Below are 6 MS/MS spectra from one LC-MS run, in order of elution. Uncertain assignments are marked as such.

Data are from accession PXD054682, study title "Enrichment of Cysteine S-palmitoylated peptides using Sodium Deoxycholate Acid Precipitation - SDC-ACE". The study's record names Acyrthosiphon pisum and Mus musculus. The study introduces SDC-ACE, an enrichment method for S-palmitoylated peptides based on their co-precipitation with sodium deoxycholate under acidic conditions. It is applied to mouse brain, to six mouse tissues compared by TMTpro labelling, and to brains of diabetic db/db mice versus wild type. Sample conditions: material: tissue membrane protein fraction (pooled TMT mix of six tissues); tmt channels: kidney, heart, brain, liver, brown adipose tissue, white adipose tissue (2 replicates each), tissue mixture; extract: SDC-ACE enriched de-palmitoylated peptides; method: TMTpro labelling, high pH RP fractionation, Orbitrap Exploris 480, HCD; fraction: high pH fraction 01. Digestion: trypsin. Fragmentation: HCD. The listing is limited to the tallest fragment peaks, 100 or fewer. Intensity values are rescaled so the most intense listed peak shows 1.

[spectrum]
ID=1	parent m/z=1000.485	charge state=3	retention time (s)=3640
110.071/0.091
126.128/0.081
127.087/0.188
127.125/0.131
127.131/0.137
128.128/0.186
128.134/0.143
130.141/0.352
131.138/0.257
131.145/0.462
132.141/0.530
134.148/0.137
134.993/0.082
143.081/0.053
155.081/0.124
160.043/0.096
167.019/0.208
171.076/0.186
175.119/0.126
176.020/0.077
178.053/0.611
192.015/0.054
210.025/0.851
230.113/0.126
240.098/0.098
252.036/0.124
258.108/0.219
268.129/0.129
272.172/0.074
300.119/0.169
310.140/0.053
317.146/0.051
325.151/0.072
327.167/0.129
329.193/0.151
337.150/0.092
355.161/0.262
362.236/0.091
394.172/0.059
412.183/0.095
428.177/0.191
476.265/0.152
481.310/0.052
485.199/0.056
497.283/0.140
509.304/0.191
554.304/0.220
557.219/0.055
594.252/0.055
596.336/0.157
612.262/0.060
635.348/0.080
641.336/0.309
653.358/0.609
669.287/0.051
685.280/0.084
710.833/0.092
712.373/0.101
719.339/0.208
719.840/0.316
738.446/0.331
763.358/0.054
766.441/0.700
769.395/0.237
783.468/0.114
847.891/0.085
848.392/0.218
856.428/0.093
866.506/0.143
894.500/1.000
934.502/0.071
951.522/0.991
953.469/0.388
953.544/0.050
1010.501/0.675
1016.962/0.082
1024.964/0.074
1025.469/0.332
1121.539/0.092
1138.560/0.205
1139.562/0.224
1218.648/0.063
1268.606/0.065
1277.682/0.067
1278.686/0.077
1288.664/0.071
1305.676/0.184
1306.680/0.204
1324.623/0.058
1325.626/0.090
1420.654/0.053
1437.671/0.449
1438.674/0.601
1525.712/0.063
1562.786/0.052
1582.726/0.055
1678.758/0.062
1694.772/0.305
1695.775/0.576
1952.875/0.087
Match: GHRGFSGLQGPPGSPGSPGEQGPSGASGPAGPR via the M+2 peak
Probability: 0.90
Peak annotations: 110.071 = imm(H), 175.119 = y1, 272.172 = y2, 329.193 = y3, 497.283 = y5, 554.304 = y6, 641.336 = y7, 712.373 = y8, 769.395 = y9, 856.428 = y10, 1010.501 = y12, 1121.539 = y13-NH3, 1138.560 = y13, 1139.562 = y13 iso1, 1324.623 = y15, 1325.626 = y15 iso1

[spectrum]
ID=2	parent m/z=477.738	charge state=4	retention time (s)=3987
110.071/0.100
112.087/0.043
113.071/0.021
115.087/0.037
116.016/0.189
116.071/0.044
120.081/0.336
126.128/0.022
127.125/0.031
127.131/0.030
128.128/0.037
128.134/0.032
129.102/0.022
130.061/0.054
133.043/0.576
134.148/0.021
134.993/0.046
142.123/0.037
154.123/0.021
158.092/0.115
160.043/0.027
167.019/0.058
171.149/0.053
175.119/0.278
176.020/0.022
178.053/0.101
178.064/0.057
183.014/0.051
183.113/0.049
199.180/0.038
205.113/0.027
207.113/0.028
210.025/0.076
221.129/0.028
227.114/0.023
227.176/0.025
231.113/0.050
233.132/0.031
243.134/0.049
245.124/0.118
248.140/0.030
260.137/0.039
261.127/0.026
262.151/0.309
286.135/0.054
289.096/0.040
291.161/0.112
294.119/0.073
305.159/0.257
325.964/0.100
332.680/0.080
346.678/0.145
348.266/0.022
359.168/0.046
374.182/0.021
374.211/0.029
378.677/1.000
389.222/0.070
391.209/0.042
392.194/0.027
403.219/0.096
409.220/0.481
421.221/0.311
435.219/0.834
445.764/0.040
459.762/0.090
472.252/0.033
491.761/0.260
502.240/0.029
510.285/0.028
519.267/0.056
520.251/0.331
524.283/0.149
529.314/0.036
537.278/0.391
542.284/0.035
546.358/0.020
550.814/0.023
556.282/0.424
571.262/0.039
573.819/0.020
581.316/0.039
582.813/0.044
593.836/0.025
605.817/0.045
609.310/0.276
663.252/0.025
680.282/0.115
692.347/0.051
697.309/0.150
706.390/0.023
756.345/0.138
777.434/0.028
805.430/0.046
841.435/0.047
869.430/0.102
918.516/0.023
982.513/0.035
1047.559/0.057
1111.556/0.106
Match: SDRLHM(+15.99)LLEVC(+57.02)QFSR via the M+1 peak
Probability: 0.99
Peak annotations: 110.071 = imm(H), 112.087 = imm(R-NH3), 120.081 = imm(F), 133.043 = imm(C(cam)), 158.092 = y1-NH3, 175.119 = y1, 199.180 = internal LL-CO, 205.113 = y3^2, 227.176 = internal LL, 233.132 = internal M(+15.99)L-CO, 243.134 = internal LE, 245.124 = y2-NH3, 260.137 = y4-H2O^2, 261.127 = internal M(+15.99)L, 262.151 = y2, 289.096 = internal C(+57.02)Q, 305.159 = b5^2, 359.168 = b3, 374.211 = internal M(+15.99)LL, 378.677 = b6^2, 391.209 = y3-H2O, 392.194 = y3-NH3, 409.220 = y3, 435.219 = b7^2, 472.252 = b4, 491.761 = b8^2, 519.267 = y4-H2O, 520.251 = y4-NH3, 537.278 = y4, 556.282 = b9^2, 581.316 = a5, 605.817 = b10^2, 609.310 = b5, 680.282 = y5-NH3, 692.347 = b6-CH4SO, 697.309 = y5, 756.345 = b6, 805.430 = b7-CH4SO, 841.435 = a7, 869.430 = b7, 918.516 = b8-CH4SO, 982.513 = b8, 1047.559 = b9-CH4SO, 1111.556 = b9

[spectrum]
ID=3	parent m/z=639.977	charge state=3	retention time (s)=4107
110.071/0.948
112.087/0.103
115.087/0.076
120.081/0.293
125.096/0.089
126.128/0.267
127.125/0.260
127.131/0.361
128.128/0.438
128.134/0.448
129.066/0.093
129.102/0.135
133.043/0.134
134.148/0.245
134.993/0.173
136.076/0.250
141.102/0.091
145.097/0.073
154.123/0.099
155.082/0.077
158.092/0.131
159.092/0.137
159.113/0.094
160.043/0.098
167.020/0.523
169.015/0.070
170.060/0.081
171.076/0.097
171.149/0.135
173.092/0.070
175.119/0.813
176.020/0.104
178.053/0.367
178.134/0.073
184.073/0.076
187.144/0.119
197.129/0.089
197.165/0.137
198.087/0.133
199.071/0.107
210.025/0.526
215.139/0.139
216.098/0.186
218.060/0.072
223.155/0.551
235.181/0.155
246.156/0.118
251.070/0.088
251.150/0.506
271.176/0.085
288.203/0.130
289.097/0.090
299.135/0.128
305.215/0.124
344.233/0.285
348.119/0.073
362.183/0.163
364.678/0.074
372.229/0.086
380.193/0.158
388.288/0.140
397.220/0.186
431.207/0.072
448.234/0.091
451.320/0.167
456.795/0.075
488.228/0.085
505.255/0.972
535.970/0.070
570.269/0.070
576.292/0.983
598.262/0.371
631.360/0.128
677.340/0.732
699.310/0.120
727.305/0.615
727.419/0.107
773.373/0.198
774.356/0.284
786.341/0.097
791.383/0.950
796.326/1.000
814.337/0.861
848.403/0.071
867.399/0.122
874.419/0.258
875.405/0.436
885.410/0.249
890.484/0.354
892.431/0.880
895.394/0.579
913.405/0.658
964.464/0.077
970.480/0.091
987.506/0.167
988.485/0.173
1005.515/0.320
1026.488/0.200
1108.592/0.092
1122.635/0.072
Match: HIEW(+31.99)ESVLTNTAGC(+57.02)LR
Probability: 0.90
Peak annotations: 110.071 = imm(H), 112.087 = imm(R-NH3), 129.066 = internal AG, 133.043 = imm(C(cam)), 145.097 = internal TA-CO, 155.082 = internal TA-H2O, 158.092 = y1-NH3, 159.092 = imm(W), 173.092 = internal TA, 175.119 = y1, 187.144 = internal LT-CO, 197.129 = internal LT-H2O, 198.087 = internal TN-H2O, 215.139 = internal LT, 216.098 = internal TN, 218.060 = internal GC(+57.02), 223.155 = a2, 251.150 = b2, 271.176 = y2-NH3, 288.203 = y2, 289.097 = internal AGC(+57.02), 348.119 = internal EW(+31.99), 362.183 = b3-H2O, 380.193 = b3, 431.207 = y3-NH3, 448.234 = y3, 488.228 = y4-NH3, 505.255 = y4, 570.269 = a4, 576.292 = y5, 598.262 = b4, 677.340 = y6, 699.310 = a5, 727.305 = b5, 773.373 = y7-H2O, 774.356 = y7-NH3, 786.341 = a6, 791.383 = y7, 796.326 = b6-H2O, 814.337 = b6, 874.419 = y8-H2O, 875.405 = y8-NH3, 885.410 = a7, 892.431 = y8, 895.394 = b7-H2O, 913.405 = b7, 987.506 = y9-H2O, 988.485 = y9-NH3, 1005.515 = y9, 1026.488 = b8

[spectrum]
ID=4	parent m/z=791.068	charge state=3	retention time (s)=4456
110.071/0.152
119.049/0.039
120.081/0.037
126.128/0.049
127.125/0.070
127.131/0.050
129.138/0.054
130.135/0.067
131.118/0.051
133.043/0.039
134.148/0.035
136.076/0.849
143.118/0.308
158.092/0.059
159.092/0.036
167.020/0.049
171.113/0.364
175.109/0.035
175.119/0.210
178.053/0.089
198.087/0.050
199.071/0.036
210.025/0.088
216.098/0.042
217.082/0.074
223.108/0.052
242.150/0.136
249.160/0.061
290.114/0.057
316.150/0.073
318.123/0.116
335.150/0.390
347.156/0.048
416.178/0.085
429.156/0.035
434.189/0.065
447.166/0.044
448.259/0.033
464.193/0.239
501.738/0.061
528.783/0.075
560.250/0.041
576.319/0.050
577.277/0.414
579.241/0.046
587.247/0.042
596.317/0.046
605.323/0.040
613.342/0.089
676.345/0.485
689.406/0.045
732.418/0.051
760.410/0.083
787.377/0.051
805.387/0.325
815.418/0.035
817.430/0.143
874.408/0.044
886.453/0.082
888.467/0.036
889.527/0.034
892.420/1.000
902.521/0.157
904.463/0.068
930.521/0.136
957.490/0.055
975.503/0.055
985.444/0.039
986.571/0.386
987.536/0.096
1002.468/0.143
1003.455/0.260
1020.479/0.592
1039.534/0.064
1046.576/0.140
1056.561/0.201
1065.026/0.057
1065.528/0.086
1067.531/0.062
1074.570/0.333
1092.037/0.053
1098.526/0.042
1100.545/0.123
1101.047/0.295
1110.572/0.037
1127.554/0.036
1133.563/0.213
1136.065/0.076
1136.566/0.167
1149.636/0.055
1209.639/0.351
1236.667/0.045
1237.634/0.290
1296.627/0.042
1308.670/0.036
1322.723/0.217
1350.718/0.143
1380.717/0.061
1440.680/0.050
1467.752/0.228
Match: VAATNRFGIGSYLQSEVIEC(+57.02)R via the M+1 peak
Probability: 0.99
Peak annotations: 120.081 = imm(F), 133.043 = imm(C(cam)), 136.076 = imm(Y), 143.118 = a2, 158.092 = y1-NH3, 171.113 = b2, 175.119 = y1, 198.087 = internal TN-H2O, 199.071 = internal SE-H2O, 216.098 = internal TN, 217.082 = internal SE, 242.150 = b3, 316.150 = internal SEV, 318.123 = y2-NH3, 335.150 = y2, 447.166 = y3-NH3, 464.193 = y3, 501.738 = y8-H2O^2, 528.783 = b11-H2O^2, 560.250 = y4-NH3, 577.277 = y4, 596.317 = b6-NH3, 613.342 = b6, 676.345 = y5, 732.418 = a7, 760.410 = b7, 787.377 = y6-H2O, 805.387 = y6, 817.430 = b8, 874.408 = y7-H2O, 892.420 = y7, 902.521 = a9, 930.521 = b9, 957.490 = y16^2, 987.536 = b10, 1002.468 = y8-H2O, 1003.455 = y8-NH3, 1020.479 = y8, 1046.576 = a11, 1056.561 = b11-H2O, 1065.026 = y18^2, 1065.528 = y18^2 iso1, 1074.570 = b11, 1092.037 = y19-NH3^2, 1100.545 = y19^2, 1101.047 = y19^2 iso1, 1127.554 = y20-NH3^2, 1133.563 = y9, 1136.065 = y20^2, 1136.566 = y20^2 iso1, 1209.639 = a12, 1237.634 = b12, 1296.627 = y10, 1322.723 = a13, 1350.718 = b13, 1440.680 = y12

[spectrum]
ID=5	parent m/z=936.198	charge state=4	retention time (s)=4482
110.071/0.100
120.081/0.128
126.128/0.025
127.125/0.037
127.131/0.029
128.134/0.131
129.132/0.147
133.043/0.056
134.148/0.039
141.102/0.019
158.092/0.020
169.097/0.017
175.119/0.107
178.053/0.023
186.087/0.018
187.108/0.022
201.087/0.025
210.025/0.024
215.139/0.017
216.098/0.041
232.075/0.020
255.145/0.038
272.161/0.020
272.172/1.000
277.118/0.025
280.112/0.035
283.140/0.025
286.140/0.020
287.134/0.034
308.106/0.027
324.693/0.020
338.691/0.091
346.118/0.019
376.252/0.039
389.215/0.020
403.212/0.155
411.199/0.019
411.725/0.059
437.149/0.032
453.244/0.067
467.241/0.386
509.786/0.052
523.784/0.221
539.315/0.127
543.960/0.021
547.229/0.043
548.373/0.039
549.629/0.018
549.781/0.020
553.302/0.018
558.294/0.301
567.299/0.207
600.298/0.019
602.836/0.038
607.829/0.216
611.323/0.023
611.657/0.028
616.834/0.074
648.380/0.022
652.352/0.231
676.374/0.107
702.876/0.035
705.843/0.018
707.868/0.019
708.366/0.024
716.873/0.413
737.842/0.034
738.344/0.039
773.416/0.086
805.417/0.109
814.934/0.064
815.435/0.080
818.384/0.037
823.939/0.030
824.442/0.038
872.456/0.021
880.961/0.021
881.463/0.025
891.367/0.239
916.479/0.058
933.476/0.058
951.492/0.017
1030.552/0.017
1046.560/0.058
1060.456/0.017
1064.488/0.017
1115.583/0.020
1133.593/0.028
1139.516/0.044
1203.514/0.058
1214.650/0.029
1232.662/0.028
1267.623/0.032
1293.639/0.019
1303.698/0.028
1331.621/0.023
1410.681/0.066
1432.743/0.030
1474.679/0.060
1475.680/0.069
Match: unknown

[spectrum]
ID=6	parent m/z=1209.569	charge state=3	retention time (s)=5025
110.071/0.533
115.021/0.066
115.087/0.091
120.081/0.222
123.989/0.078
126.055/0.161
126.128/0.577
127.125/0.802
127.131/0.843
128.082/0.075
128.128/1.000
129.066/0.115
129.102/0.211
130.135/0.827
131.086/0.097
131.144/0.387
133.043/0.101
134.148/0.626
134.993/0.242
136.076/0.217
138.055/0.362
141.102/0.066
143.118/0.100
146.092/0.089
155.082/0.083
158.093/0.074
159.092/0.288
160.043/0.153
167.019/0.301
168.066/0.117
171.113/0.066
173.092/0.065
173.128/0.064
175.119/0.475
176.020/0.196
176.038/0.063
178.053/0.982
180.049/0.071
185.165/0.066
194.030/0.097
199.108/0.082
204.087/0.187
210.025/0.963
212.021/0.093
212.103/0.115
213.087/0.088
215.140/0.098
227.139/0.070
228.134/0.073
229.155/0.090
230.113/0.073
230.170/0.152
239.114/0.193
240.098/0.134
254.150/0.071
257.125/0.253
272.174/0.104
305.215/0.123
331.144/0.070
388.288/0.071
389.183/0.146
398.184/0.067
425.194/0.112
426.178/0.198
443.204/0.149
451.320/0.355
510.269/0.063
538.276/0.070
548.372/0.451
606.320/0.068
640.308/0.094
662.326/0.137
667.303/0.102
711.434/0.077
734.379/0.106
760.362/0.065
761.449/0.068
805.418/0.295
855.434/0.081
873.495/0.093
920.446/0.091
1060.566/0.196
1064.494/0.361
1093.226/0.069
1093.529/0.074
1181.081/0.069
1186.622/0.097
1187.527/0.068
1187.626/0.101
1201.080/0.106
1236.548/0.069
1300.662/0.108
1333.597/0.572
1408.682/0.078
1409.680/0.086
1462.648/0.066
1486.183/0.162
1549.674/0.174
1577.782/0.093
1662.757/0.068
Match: QQWITPFTNGDKIGC(+57.02)FALSEPGN(+0.98)GSDAGAASTTAR
Probability: 0.90
Peak annotations: 120.081 = imm(F), 133.043 = imm(C(cam)), 158.093 = y1-NH3, 159.092 = imm(W), 175.119 = y1, 212.103 = internal AAS-H2O, 230.113 = internal AAS, 239.114 = b2-H2O, 240.098 = b2-NH3, 257.125 = b2, 331.144 = internal IGC(+57.02), 425.194 = b3-H2O, 426.178 = b3-NH3, 443.204 = b3, 538.276 = b4-H2O, 606.320 = y6, 640.308 = b5-NH3, 667.303 = y15^2, 734.379 = y8, 805.418 = y9, 920.446 = y10, 1064.494 = y12, 1236.548 = y14, 1333.597 = y15, 1462.648 = y16, 1549.674 = y17, 1662.757 = y18